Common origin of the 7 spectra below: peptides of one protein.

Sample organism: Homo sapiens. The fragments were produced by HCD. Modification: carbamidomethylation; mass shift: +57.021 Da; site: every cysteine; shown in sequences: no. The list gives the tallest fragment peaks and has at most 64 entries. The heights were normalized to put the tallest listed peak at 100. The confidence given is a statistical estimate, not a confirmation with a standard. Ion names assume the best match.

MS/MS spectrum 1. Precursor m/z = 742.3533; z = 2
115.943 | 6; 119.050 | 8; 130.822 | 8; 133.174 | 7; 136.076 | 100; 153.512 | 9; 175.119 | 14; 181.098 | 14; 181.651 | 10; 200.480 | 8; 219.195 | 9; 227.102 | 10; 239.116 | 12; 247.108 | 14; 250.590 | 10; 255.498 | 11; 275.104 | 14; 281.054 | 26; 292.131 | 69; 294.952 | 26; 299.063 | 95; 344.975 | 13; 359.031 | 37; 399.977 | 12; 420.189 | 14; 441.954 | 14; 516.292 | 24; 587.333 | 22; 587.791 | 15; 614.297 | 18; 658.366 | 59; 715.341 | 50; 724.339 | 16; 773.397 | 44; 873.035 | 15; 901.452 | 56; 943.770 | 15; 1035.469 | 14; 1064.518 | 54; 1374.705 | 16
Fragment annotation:
175.119  y1 +R
516.292  y4 +NNL
587.333  y5 +A
658.366  y6 +A
773.397  y7 +D
901.452  y8 +Q
1064.518  y9 +Y
292.131  b2 +YQ
420.189  b3 +Q
587.791  y10-H2O 2+
275.104  b2-NH3
136.076  imm(Y)
Suggested sequence: YQQYQDAANNLR
Est. probability: 99%
Close rivals: none

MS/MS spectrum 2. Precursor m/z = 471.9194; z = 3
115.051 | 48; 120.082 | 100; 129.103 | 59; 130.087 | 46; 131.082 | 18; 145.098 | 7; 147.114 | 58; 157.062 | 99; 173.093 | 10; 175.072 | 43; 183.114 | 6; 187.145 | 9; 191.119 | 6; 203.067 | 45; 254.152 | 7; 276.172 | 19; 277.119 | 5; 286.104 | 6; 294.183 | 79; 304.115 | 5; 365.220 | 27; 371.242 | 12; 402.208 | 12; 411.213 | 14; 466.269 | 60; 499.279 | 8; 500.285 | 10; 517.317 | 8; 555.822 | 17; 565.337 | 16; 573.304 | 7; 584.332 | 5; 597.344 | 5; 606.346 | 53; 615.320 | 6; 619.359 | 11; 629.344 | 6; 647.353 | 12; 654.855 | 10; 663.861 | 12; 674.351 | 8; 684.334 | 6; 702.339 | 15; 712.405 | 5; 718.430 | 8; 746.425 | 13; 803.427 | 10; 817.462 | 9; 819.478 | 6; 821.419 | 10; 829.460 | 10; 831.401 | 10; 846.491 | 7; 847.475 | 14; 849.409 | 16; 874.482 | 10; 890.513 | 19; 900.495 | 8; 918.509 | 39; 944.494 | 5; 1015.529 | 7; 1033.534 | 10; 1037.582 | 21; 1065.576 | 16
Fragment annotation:
147.114  y1 +K
294.183  y2 +F
365.220  y3 +A
183.114  y3 2+
466.269  y4 +T
565.337  y5 +V
712.405  y6 +F
499.279  y8 2+ +RE
555.822  y9 2+ +L
606.346  y10 2+ +T
663.861  y11 2+ +D
203.067  b2 +SD
304.115  b3 +T
573.304  b5 +LR
702.339  b6 +E
849.409  b7 +F
129.103  y1-H2O
130.087  y1-NH3
276.172  y2-H2O
597.344  y10-H2O 2+
654.855  y11-H2O 2+
286.104  b3-H2O
684.334  b6-H2O
831.401  b7-H2O
175.072  a2
674.351  a6
821.419  a7
145.098  TA-CO internal
173.093  TA internal
277.119  EF internal
371.242  TLR internal
500.285  TLRE internal
120.082  imm(F)
Suggested sequence: SDTLREFVTAFK
Est. probability: 99%
Close rivals: none

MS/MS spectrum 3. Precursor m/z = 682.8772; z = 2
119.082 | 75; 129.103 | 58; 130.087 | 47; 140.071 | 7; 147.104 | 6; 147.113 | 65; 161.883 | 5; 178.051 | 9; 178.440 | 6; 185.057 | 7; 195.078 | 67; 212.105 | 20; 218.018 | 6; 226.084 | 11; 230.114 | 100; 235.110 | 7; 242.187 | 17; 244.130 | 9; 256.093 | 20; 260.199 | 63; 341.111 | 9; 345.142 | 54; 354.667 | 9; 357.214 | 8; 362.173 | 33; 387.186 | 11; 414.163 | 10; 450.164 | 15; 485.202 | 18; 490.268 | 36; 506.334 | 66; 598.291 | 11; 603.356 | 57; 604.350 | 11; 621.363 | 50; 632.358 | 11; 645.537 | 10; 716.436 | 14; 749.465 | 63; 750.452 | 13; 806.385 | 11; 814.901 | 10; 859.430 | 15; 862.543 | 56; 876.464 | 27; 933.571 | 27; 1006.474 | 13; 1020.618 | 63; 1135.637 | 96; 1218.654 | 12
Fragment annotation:
147.113  y1 +K
260.199  y2 +L
506.334  y4 +FV
621.363  y5 +D
749.465  y6 +K
862.543  y7 +I
933.571  y8 +A
1020.618  y9 +S
1135.637  y10 +D
632.358  y11 2+ +Q
230.114  b2 +TQ
345.142  b3 +D
859.430  b8
1006.474  b9 +F
1218.654  b11 +VL
129.103  y1-H2O
130.087  y1-NH3
242.187  y2-H2O
603.356  y5-H2O
212.105  b2-H2O
414.163  b4-H2O
485.202  b5-H2O
598.291  b6-H2O
244.130  KD internal
357.214  IKD internal
362.173  DFV internal
387.186  DSAI internal
490.268  KDFV internal
Suggested sequence: TQDSAIKDFVLK
Est. probability: 99%
Close rivals: none

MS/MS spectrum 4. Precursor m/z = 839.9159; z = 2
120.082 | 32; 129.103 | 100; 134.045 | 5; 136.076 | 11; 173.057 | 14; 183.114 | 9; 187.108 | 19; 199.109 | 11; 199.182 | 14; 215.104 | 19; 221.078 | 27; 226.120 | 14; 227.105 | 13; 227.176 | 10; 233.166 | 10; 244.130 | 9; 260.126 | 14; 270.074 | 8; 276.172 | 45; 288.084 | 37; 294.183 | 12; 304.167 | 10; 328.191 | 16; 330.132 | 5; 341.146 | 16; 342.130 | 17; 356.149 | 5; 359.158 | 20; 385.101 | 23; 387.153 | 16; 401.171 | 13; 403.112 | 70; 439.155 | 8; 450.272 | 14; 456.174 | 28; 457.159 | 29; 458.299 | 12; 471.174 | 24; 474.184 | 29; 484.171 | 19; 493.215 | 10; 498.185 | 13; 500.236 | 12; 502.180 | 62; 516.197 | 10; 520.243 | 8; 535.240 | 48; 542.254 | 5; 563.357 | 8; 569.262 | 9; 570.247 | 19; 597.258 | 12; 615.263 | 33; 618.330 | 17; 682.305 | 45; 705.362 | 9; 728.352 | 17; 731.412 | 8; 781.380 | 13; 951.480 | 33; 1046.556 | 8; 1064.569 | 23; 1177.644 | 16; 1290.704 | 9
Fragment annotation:
134.045  y1 +D
221.078  y2 +S
535.240  y5 +KGE
682.305  y6 +F
781.380  y7 +V
951.480  y9 +IG
1064.569  y10 +I
1177.644  y11 +I
173.057  b2 +DG
288.084  b3 +D
403.112  b4 +D
502.180  b5 +V
615.263  b6 +I
728.352  b7 +I
1046.556  y10-H2O
270.074  b3-H2O
385.101  b4-H2O
484.171  b5-H2O
597.258  b6-H2O
474.184  a5
187.108  DV-CO internal
199.182  II-CO internal
215.104  DV internal
227.176  II internal
276.172  FK internal
304.167  GVF internal
328.191  DVI internal
330.132  DDV internal
387.153  GDDV internal
120.082  imm(F)
Suggested sequence: DGDDVIIIGVFKGESD
Est. probability: 99%
Close rivals: none

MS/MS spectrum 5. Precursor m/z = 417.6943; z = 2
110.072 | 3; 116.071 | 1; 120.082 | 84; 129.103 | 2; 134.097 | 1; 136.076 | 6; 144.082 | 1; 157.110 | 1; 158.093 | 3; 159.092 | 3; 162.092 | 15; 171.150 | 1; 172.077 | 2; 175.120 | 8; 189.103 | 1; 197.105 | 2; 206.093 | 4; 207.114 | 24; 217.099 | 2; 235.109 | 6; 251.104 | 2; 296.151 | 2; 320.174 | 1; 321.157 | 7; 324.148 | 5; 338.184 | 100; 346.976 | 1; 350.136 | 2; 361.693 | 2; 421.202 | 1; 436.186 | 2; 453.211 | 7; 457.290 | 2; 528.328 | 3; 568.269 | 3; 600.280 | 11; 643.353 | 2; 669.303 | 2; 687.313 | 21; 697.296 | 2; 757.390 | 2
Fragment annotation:
175.120  y1 +R
338.184  y2 +Y
453.211  y3 +D
600.280  y4 +F
687.313  y5 +S
235.109  b2 +FS
157.110  y1-H2O
158.093  y1-NH3
320.174  y2-H2O
321.157  y2-NH3
436.186  y3-NH3
669.303  y5-H2O
217.099  b2-H2O
207.114  a2
350.136  SFD internal
120.082  imm(F)
136.076  imm(Y)
Suggested sequence: FSFDYR
Est. probability: 99%
Close rivals: none

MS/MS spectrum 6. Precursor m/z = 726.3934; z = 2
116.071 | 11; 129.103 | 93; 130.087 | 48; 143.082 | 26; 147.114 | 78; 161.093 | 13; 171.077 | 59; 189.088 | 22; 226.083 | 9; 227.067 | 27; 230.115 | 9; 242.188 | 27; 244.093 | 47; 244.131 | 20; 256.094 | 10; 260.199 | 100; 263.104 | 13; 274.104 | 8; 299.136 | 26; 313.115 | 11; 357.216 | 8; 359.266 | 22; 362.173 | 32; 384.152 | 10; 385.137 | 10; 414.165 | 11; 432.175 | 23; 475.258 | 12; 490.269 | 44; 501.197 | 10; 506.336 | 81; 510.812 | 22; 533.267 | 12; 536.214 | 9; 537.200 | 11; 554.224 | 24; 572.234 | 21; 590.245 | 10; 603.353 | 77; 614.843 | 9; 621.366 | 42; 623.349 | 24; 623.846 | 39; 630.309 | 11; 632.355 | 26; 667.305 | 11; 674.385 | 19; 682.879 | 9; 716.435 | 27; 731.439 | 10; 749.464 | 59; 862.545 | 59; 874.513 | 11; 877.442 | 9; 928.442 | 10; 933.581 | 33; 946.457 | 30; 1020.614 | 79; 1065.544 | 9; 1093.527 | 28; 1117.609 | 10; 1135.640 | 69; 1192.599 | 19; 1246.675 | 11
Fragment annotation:
147.114  y1 +K
260.199  y2 +L
359.266  y3 +V
506.336  y4 +F
621.366  y5 +D
749.464  y6 +K
862.545  y7 +I
933.581  y8 +A
1020.614  y9 +S
510.812  y9 2+
1135.640  y10 +D
632.355  y11 2+ +Q
682.879  y12 2+ +T
189.088  b2 +ST
432.175  b4 +QD
590.245  b6 +SA
946.457  b9 +IKD
1093.527  b10 +F
1192.599  b11 +V
129.103  y1-H2O
130.087  y1-NH3
242.188  y2-H2O
603.353  y5-H2O
1246.675  y11-NH3
623.349  y11-H2O 2+
623.846  y11-NH3 2+
171.077  b2-H2O
299.136  b3-H2O
414.165  b4-H2O
501.197  b5-H2O
572.234  b6-H2O
928.442  b9-H2O
161.093  a2
230.115  TQ internal
244.093  QD internal
244.131  KD internal
256.094  DSA-H2O internal
263.104  DF internal
274.104  DSA internal
357.216  IKD internal
362.173  DFV internal
475.258  DFVL internal
490.269  KDFV internal
Suggested sequence: STQDSAIKDFVLK
Est. probability: 99%
Close rivals: none

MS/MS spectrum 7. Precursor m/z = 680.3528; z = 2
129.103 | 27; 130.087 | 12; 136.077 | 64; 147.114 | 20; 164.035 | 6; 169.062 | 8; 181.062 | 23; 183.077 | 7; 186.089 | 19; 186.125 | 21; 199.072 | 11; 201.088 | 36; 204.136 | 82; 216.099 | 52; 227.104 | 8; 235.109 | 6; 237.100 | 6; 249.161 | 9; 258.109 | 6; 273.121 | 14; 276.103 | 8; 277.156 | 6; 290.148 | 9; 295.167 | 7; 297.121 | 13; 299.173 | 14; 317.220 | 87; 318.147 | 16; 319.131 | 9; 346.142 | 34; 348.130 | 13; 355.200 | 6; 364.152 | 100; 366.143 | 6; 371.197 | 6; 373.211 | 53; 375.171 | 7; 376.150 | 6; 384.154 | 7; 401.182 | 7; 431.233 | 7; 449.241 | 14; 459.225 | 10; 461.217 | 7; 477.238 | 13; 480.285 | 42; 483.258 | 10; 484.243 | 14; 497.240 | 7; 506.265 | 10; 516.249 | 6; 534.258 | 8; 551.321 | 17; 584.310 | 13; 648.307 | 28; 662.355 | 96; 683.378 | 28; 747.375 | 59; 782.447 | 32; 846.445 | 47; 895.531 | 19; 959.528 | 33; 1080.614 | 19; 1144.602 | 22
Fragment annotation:
147.114  y1 +K
373.211  y3 +PE
648.307  y5 +M[Oxidation]Q
747.375  y6 +V
846.445  y7 +V
959.528  y8 +L
1144.602  y10 +GQ
216.099  b2 +SQ
273.121  b3 +G
401.182  b4 +Q
129.103  y1-H2O
130.087  y1-NH3
355.200  y3-H2O
483.258  y4-H2O
484.243  y4-NH3
584.310  y5-CH4SO
683.378  y6-CH4SO
782.447  y7-CH4SO
895.531  y8-CH4SO
1080.614  y10-CH4SO
199.072  b2-NH3
384.154  b4-NH3
497.240  b5-NH3
299.173  GQL internal
375.171  VM[Oxidation]Q internal
Suggested sequence: SQGQLVVM[Oxidation]QPEK
Est. probability: 99%
Close rivals: none

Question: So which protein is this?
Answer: Protein disulfide-isomerase A4 (PDIA4, P13667).

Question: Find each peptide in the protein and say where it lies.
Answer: DGDDVIIIGVFKGESD (302-317), YQQYQDAANNLR (320-331), SQGQLVVMQPEK (351-362), STQDSAIKDFVLK (379-391), TQDSAIKDFVLK (380-391), FSFDYR (423-428), SDTLREFVTAFK (495-506).

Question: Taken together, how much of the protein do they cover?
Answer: Coverage 11% (71/645 residues).